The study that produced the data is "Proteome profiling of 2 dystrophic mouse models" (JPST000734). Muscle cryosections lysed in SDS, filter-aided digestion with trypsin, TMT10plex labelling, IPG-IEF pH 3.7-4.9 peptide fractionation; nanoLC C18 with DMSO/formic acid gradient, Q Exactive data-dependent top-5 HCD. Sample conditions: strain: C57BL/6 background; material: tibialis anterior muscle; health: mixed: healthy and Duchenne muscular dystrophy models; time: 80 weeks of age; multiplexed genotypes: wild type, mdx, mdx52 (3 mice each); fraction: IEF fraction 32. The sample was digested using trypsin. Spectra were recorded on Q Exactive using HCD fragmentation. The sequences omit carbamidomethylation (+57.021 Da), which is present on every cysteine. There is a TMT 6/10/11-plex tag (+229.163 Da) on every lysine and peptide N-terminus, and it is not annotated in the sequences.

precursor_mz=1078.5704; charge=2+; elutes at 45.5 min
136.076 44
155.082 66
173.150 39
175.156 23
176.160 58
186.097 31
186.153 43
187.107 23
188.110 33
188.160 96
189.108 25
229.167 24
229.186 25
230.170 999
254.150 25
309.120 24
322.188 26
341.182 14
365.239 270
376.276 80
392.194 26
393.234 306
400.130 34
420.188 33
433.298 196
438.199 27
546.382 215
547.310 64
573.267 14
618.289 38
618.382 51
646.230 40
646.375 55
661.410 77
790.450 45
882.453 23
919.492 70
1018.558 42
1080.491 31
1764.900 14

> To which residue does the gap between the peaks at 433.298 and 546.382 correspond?
Gap of 113.084 observed, consistent with residue mass 113.084 for leucine or isoleucine (L/I).

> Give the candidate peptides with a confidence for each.
YPGVSNYQVEEDIGK
Confidence: 99%

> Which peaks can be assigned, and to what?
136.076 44 Y immonium
155.082 66 internal PG
173.150 39 ?
175.156 23 ?
176.160 58 ?
186.097 31 ?
186.153 43 ?
187.107 23 internal VS
188.110 33 ?
188.160 96 ?
189.108 25 ?
229.167 24 ?
229.186 25 ?
230.170 999 intact tag
254.150 25 internal PGV
309.120 24 ?
322.188 26 ?
341.182 14 internal PGVS
365.239 270 a1
376.276 80 y1
392.194 26 ?
393.234 306 b1
400.130 34 ?
420.188 33 ?
433.298 196 y2
438.199 27 ?
546.382 215 y3
547.310 64 b3
573.267 14 ?
618.289 38 internal PGVSNY
618.382 51 a4
646.230 40 ?
646.375 55 b4
661.410 77 y4
790.450 45 y5
882.453 23 y14 2+
919.492 70 y6
1018.558 42 y7
1080.491 31 ?
1764.900 14 ?

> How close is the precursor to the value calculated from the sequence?
Theoretical m/z 1078.5674; mass error +2.8 ppm.

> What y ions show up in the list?
y1, y2, y3, y4, y5, y6, y7 and y14.